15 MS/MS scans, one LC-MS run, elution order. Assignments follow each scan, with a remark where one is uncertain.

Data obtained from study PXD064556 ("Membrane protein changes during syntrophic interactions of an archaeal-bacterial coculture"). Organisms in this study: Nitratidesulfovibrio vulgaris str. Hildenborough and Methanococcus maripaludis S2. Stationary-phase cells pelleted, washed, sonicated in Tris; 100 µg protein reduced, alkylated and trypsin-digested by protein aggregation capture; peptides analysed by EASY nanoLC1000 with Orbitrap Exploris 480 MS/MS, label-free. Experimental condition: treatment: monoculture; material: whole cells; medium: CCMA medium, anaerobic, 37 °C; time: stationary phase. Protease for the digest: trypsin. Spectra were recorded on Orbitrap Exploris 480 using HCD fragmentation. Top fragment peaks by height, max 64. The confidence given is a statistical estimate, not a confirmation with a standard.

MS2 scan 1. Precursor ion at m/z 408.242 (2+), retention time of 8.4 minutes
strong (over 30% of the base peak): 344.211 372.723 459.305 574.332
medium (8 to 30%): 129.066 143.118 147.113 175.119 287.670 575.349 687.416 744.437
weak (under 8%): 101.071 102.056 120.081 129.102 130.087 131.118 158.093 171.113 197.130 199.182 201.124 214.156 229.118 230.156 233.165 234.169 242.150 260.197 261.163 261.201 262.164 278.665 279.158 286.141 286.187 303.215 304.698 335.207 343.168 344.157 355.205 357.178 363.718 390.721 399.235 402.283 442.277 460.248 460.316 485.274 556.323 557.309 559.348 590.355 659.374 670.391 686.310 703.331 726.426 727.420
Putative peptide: AGLDGVKR
Match confidence: 99%
Molecular formula: C34H62N12O11; Intensity explained: 84%; Residues the ladder does not order: none
Labelled peaks: y1 (175.119), y2 (303.215), y3 (402.283), y4 (459.305), y4++ (230.156), y5 (574.332), y5++ (287.670), y6 (687.416), y6++ (344.211), y7 (744.437), y7++ (372.723), b2 (129.066), b3 (242.150), b4 (357.178), y1-NH3 (158.093), y2-NH3 (286.187), y4-NH3 (442.277), y5-H2O (556.323), y5-NH3 (557.309), y5-H2O++ (278.665), y5-NH3++ (279.158), y6-NH3 (670.391), y6-H2O++ (335.207), y7-H2O (726.426), y7-H2O++ (363.718), a2 (101.071), a3 (214.156), parent-H2O++ (399.235), int. GL-CO (143.118), int. GL (171.113), int. LD-CO (201.124), int. LD (229.118), int. GLD (286.141)

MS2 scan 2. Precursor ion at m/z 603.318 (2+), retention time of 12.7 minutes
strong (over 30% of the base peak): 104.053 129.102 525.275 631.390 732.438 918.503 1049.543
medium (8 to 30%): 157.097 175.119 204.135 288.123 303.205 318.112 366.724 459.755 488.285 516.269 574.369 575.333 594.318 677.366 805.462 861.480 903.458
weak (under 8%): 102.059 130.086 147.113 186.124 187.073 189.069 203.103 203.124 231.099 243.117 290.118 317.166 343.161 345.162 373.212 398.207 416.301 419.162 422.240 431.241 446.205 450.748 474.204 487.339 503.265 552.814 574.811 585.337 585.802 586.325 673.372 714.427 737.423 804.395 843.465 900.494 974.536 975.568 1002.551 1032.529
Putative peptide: GVMGETGSALKR
Match confidence: 99%
Molecular formula: C49H88N16O17S; Intensity explained: 80%; Residues the ladder does not order: L10-K11
Labelled peaks: y1 (175.119), y3 (416.301), y4 (487.339), y5 (574.369), y6 (631.390), y7 (732.438), y7++ (366.724), y8 (861.480), y8++ (431.241), y9 (918.503), y9++ (459.755), y10 (1049.543), y10++ (525.275), y11++ (574.811), b2 (157.097), b4 (345.162), b5 (474.204), b11++ (516.269), y7-H2O (714.427), y8-H2O (843.465), y8-H2O++ (422.240), y9-H2O (900.494), y9-H2O++ (450.748), a2 (129.102), a4 (317.166), a5 (446.205), parent-H2O++ (594.318), int. GE (187.073), int. MG (189.069), int. ET-CO (203.103), int. ET (231.099), int. MGE (318.112), int. MGET (419.162), imm M (104.053)

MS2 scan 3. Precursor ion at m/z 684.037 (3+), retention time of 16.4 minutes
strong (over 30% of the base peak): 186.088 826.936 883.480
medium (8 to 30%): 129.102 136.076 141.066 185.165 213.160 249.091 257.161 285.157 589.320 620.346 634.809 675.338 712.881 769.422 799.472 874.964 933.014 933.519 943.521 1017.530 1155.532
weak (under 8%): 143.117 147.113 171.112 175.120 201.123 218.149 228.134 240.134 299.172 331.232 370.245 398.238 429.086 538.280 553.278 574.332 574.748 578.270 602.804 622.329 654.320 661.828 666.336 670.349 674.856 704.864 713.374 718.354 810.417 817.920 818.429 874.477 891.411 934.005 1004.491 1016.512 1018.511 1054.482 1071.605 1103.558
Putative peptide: GGAVLDIH(+15.99)AEKGSPNKELAK
Match confidence: 70%
Next best: anything else - 30%
Labelled peaks: y1 (147.113), y2 (218.149), y3 (331.232), y7 (799.472), y9 (943.521), y10 (1071.605), y13++ (712.881), y14++ (769.422), y15++ (826.936), y16++ (883.480), y17++ (933.014), b3 (186.088), b4 (285.157), b5 (398.238), b14++ (674.856), y1-H2O (129.102), y2-NH3 (201.123), y15-H2O++ (817.920), y15-NH3++ (818.429), y16-H2O++ (874.477), y16-NH3++ (874.964), b14-NH3++ (666.336), a4 (257.161), a5 (370.245), int. AV-CO (143.117), int. AV (171.112), int. VL-CO (185.165), int. VL (213.160), int. GAV (228.134), y17++ isotope (933.519)

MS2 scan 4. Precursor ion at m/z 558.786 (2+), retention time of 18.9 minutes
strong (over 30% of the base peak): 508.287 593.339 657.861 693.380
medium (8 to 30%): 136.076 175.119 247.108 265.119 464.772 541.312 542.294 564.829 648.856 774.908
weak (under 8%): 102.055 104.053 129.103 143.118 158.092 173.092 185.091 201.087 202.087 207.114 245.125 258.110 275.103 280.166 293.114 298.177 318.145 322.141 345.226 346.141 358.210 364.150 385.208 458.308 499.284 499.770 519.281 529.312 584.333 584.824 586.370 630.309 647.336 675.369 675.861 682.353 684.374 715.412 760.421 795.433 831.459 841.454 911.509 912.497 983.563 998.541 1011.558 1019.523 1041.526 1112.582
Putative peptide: no confident match

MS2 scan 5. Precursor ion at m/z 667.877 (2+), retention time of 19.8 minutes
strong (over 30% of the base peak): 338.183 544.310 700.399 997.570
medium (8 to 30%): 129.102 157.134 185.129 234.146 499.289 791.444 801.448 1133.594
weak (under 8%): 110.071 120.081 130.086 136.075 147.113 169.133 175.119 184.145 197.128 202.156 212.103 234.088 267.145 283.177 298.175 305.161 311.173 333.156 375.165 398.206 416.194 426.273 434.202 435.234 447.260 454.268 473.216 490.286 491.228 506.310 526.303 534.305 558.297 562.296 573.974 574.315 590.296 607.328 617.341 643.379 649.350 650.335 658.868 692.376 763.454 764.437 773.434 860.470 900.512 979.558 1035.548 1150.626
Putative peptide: AIH(+15.99)PVTGVPGGVSK
Match confidence: 90%
Molecular formula: C59H99N17O18; Intensity explained: 83%; Residues the ladder does not order: A1-I2, G10-V12
Labelled peaks: y1 (147.113), y2 (234.146), y5 (447.260), y6 (544.310), y7 (643.379), y8 (700.399), y9 (801.448), y10 (900.512), y11 (997.570), y11++ (499.289), y12 (1150.626), b2 (185.129), b3 (338.183), b4 (435.234), b5 (534.305), b7 (692.376), b8 (791.444), y1-H2O (129.102), y1-NH3 (130.086), y6-H2O (526.303), y11-H2O (979.558), y11-H2O++ (490.286), y12-NH3 (1133.594), b6-H2O (617.341), b8-H2O (773.434), a2 (157.134), a5 (506.310), parent-H2O++ (658.868), int. PV-CO (169.133), int. PV (197.128), int. PGG (212.103), int. IH(+15.99) (267.145), int. PVT (298.175), int. GVPG (311.173), int. PGGVS (398.206), int. PVTGV (454.268), imm H (110.071)

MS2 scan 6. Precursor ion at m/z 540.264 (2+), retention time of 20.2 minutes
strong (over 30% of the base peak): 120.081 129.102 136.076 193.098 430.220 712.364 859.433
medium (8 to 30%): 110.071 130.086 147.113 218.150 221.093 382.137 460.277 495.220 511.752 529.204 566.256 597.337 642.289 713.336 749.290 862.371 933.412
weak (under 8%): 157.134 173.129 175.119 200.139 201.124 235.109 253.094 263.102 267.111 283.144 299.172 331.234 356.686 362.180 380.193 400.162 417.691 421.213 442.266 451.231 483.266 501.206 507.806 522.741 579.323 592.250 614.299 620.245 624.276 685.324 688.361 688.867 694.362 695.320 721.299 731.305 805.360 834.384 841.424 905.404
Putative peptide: GYFDHELAK
Match confidence: 99%
Molecular formula: C50H70N12O15; Intensity explained: 88%; Residues the ladder does not order: none
Labelled peaks: y1 (147.113), y2 (218.150), y3 (331.234), y4 (460.277), y5 (597.337), y5++ (299.172), y6 (712.364), y6++ (356.686), y7 (859.433), y7++ (430.220), y8++ (511.752), b2 (221.093), b5 (620.245), b6 (749.290), b7 (862.371), b8 (933.412), y1-H2O (129.102), y1-NH3 (130.086), y2-H2O (200.139), y2-NH3 (201.124), y4-H2O (442.266), y5-H2O (579.323), y7-H2O (841.424), y7-H2O++ (421.213), a2 (193.098), a5 (592.250), a6 (721.299), a7 (834.384), int. FD-CO (235.109), int. DH (253.094), int. FD (263.102), int. HE (267.111), int. HEL-H2O (362.180), int. HEL (380.193), int. DHE (382.137), int. FDH (400.162), int. HELA (451.231), int. DHEL (495.220), int. FDHE (529.204), imm H (110.071), imm F (120.081), imm Y (136.076)

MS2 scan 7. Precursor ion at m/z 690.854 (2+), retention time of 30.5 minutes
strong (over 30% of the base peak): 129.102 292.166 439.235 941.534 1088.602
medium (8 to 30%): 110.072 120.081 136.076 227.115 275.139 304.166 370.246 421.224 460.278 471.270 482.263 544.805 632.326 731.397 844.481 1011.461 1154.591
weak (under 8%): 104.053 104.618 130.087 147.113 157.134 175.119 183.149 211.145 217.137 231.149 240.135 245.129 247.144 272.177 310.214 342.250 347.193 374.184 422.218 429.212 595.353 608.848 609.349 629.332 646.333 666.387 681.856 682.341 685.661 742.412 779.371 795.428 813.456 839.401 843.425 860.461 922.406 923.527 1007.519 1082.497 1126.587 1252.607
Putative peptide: KGLAPTEYFFHA
Match confidence: 90%
Molecular formula: C67H93N15O17; Intensity explained: 19%; Residues the ladder does not order: G2-L3, P5-Y8
Labelled peaks: y2 (227.115), y3 (374.184), y8 (1011.461), y9 (1082.497), y11 (1252.607), b4 (370.246), b8 (860.461), b9 (1007.519), b10 (1154.591), b11++ (646.333), b8-NH3 (843.425), b8-NH3++ (422.218), a4 (342.250), parent-NH3++ (682.341), imm H (110.072), imm F (120.081), imm Y (136.076)

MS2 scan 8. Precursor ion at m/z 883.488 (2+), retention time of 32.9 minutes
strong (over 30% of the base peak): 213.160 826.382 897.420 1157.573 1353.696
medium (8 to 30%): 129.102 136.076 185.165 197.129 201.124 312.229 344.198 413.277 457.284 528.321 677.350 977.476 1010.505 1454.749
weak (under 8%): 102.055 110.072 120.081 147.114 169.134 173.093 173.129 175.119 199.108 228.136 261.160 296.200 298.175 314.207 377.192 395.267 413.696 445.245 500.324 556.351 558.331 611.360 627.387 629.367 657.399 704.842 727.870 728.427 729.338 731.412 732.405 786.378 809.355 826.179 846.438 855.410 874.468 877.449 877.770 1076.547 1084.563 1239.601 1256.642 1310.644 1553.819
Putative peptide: VIVTPVFLAPGNH(+15.99)TER
Match confidence: 45%
Next best: VIVTPVFLAP(+15.99)GNHTER - 25%; anything else - 30%
These differ only in where the modification sits.
Labelled peaks (first sequence): y1 (175.119), y7 (826.382), y8 (897.420), y9 (1010.505), y10 (1157.573), y11 (1256.642), y12 (1353.696), y12++ (677.350), y13 (1454.749), y13++ (727.870), y14 (1553.819), b2 (213.160), b3 (312.229), b4 (413.277), y7-NH3 (809.355), b4-H2O (395.267), a2 (185.165), int. PV-CO (169.134), int. VT-CO (173.129), int. PV (197.129), int. TP (199.108), int. VT (201.124), int. FL (261.160), int. IVT-H2O (296.200), int. VTP (298.175), int. IVT (314.207), int. PVF (344.198), int. TPVF (445.245), int. PVFL (457.284), int. PVFLA (528.321), imm E (102.055), imm H (110.072), imm F (120.081)

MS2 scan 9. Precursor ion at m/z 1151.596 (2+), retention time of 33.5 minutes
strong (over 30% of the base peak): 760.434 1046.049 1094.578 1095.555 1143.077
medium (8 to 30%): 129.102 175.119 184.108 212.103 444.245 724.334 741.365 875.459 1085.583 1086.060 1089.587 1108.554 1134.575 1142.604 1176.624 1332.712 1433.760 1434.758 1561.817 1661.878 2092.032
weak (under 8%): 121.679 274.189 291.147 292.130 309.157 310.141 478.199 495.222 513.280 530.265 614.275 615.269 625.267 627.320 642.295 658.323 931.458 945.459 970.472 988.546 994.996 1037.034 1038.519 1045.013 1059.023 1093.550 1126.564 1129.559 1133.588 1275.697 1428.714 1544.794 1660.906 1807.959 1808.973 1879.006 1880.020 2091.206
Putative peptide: NPPN(+0.98)AFVQTGVSTIDGTNTLVR
Match confidence: 95%
Molecular formula: C99H160N28O35; Intensity explained: 74%; Residues the ladder does not order: G16-L20
Labelled peaks: y1 (175.119), y2 (274.189), y7 (760.434), y8 (875.459), y9 (988.546), y10 (1089.587), y11 (1176.624), y12 (1275.697), y13 (1332.712), y14 (1433.760), y15 (1561.817), y16 (1660.906), y17 (1807.959), y18 (1879.006), y20++ (1046.049), y21++ (1094.578), b2 (212.103), b3 (309.157), b5 (495.222), b6 (642.295), b7 (741.365), b9 (970.472), b11 (1126.564), y15-NH3 (1544.794), y20-H2O++ (1037.034), y21-NH3++ (1086.060), b3-H2O (291.147), b3-NH3 (292.130), b5-NH3 (478.199), b6-NH3 (625.267), b7-NH3 (724.334), b11-H2O (1108.554), a2 (184.108), parent-H2O++ (1142.604), parent-NH3++ (1143.077), int. PPN(+0.98) (310.141), int. PN(+0.98)AFV (530.265), int. PPN(+0.98)AFV (627.320), int. PN(+0.98)AFVQ (658.323), y14 isotope (1434.758), y17 isotope (1808.973), y18 isotope (1880.020)

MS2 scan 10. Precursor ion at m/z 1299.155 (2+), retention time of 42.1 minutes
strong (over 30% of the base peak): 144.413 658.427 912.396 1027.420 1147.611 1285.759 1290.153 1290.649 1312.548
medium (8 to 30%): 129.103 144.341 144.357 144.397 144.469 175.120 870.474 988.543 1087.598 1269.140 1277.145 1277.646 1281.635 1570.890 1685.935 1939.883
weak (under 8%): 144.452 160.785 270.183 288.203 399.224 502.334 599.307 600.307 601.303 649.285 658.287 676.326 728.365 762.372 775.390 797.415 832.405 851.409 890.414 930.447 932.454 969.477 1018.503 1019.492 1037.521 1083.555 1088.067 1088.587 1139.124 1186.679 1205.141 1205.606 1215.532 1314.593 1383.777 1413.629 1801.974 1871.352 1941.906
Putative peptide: GMDKMLVDDLGDVVVTNDGVTILR plus a sodium ion in place of a proton (+21.982 Da), site not determined
Match confidence: 90%
Labelled peaks: y1 (175.120), y2 (288.203), y4 (502.334), y6 (658.427), y9 (988.543), y10 (1087.598), y11 (1186.679), y12 (1285.759), y15 (1570.890), y16 (1685.935), y20++ (1083.555), y21++ (1147.611), y22++ (1205.141), b6 (676.326), b7 (775.390), b8 (912.396), b9 (1027.420), b12 (1312.548), b18 (1939.883), y8-NH3 (870.474), parent-H2O++ (1290.153), parent-NH3++ (1290.649)

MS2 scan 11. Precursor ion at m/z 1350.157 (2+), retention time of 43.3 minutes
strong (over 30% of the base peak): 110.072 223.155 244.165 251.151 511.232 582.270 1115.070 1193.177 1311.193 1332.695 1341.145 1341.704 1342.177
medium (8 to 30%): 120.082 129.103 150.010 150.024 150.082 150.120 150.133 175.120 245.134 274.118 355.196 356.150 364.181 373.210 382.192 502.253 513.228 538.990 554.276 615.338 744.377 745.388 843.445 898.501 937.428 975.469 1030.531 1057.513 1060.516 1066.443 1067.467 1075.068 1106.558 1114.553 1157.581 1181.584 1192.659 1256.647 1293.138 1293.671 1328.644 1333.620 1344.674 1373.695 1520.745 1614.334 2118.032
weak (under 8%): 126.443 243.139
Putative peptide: HLMEAPEEELFDVQWVEIEEPK selected as M+2
Match confidence: 99%
Molecular formula: C122H181N27O40S; Intensity explained: 40%; Residues the ladder does not order: H1-L2, P6-E9, L10-D12, Q14-W15, P21-K22
Labelled peaks: y2 (244.165), y3 (373.210), y4 (502.253), y5 (615.338), y6 (744.377), y7 (843.445), y9 (1157.581), y10 (1256.647), b2 (251.151), b3 (382.192), b4 (511.232), b5 (582.270), b9 (1066.443), y1-H2O (129.103), y3-H2O (355.196), b3-H2O (364.181), a2 (223.155), a5 (554.276), imm H (110.072), imm F (120.082)

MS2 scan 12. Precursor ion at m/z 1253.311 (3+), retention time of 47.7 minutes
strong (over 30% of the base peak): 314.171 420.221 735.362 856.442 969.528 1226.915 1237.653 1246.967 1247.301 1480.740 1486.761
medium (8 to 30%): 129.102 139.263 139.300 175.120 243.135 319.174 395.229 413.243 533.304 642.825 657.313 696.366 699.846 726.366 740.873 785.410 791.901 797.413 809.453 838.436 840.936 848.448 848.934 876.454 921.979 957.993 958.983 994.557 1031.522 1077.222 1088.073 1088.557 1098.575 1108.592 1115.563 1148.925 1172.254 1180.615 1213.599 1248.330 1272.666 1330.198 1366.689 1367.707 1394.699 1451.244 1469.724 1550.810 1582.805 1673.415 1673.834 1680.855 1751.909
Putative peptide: ELAVDEKAIEDANAILFYASINEENGKLYITGSR selected as M+1
Match confidence: 99%
Molecular formula: C166H262N42O57; Intensity explained: 80%; Residues the ladder does not order: E1-L2, D5-E6, E24-N25, G26-K27, G32-S33
Labelled peaks: y1 (175.120), y3 (319.174), y4 (420.221), y5 (533.304), y6 (696.366), y7 (809.453), y9 (994.557), y11 (1237.653), y12 (1366.689), y13 (1480.740), y13++ (740.873), y14++ (797.413), y15 (1680.855), y15++ (840.936), y16 (1751.909), y16++ (876.454), y17++ (957.993), y18++ (1031.522), y19++ (1088.073), y23++ (1272.666), y24++ (1330.198), y25++ (1394.699), y26++ (1451.244), y27++ (1486.761), y28++ (1550.810), b2 (243.135), b3 (314.171), b4 (413.243), b6 (657.313), b7 (785.410), b8 (856.442), b9 (969.528), b10 (1098.575), b11 (1213.599), b12++ (642.825), b13++ (699.846), b14 (1469.724), b14++ (735.362), b15 (1582.805), b15++ (791.901), b16++ (848.448), b17++ (921.979), b4-H2O (395.229), b8-H2O (838.436), b14-H2O++ (726.366), parent-H2O+++ (1246.967), parent-NH3+++ (1247.301)

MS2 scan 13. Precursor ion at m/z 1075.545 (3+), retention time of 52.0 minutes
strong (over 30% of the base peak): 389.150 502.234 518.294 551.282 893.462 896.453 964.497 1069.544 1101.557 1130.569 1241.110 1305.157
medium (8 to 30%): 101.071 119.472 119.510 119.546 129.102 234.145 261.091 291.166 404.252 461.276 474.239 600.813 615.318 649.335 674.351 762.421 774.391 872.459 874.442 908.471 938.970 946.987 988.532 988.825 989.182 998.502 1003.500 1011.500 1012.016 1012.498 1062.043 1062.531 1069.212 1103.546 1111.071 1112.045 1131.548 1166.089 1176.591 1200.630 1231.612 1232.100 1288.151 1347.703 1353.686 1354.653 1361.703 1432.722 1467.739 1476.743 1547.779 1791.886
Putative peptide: MEQIIKEMAKETPFAEFVHAMLMGGLGSK selected as M+1
Match confidence: 99%
Molecular formula: C143H231N35O41S4; Intensity explained: 86%; Residues the ladder does not order: M1-E2, A9-K10, P13-F14, S28-K29
Labelled peaks: y2 (234.145), y3 (291.166), y4 (404.252), y5 (461.276), y6 (518.294), y7 (649.335), y8 (762.421), y9 (893.462), y10 (964.497), y11 (1101.557), y11++ (551.282), y12 (1200.630), y12++ (600.813), y13 (1347.703), y13++ (674.351), y14 (1476.743), y15 (1547.779), y15++ (774.391), y17 (1791.886), y17++ (896.453), y18++ (946.987), y19++ (1011.500), y21++ (1111.071), y22++ (1176.591), y23++ (1241.110), y24++ (1305.157), y25++ (1361.703), b2 (261.091), b3 (389.150), b4 (502.234), b5 (615.318), b7 (872.459), b8 (1003.500), b12 (1432.722), b15++ (874.442), b16++ (938.970), b17++ (1012.498), b18++ (1062.043), b19++ (1130.569), b20++ (1166.089), b21++ (1231.612), b22++ (1288.151), b23++ (1353.686), y1-H2O (129.102), y10-NH3++ (474.239), y23-H2O++ (1232.100), parent-H2O+++ (1069.212), parent-NH3+++ (1069.544), imm Q (101.071)

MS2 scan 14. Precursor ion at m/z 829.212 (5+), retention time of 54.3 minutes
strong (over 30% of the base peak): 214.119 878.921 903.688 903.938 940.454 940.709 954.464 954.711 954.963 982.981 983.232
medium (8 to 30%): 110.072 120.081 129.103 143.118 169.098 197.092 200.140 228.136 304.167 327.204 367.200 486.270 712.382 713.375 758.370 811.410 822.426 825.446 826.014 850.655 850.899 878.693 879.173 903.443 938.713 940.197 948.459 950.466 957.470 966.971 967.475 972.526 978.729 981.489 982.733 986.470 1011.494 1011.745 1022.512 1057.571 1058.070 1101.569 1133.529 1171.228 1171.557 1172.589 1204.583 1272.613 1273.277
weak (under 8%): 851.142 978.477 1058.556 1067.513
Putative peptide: VNLGFVIAEFNRDLTFMMEKM(+15.99)AEEHAEFLGANVSHK selected as M+1
Match confidence: 45%
Next best: VNLGFVIAEFNRDLTFMMEKMAEEH(+15.99)AEFLGANVSHK selected as M+1 - 20%; VNLGFVIAEFNRDLTFM(+15.99)MEKMAEEHAEFLGANVSHK selected as M+1 - 10%; VNLGFVIAEFNRDLTFMM(+15.99)EKMAEEHAEFLGANVSHK selected as M+1 - 10%; anything else - 15%
These differ only in where the modification sits.
Labelled peaks (first sequence): y7 (712.382), y8 (825.446), y9 (972.526), y10 (1101.569), y11 (1172.589), y17++ (957.470), y29+++ (1133.529), y30+++ (1171.228), b2 (214.119), b3 (327.204), y1-H2O (129.103), y17-H2O++ (948.459), b2-NH3 (197.092), b4-NH3 (367.200), int. GFV (304.167), int. RDLT (486.270), imm H (110.072), imm F (120.081), y30+++ isotope (1171.557)

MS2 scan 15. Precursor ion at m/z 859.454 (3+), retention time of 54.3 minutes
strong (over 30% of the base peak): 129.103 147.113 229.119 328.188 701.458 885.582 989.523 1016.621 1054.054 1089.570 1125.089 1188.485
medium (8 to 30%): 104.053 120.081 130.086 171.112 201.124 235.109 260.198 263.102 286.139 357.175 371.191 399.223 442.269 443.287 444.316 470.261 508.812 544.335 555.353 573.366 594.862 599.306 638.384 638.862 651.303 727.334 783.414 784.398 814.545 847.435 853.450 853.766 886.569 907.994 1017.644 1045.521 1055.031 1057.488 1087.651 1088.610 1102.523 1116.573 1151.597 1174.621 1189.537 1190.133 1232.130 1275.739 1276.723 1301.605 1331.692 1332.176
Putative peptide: unassigned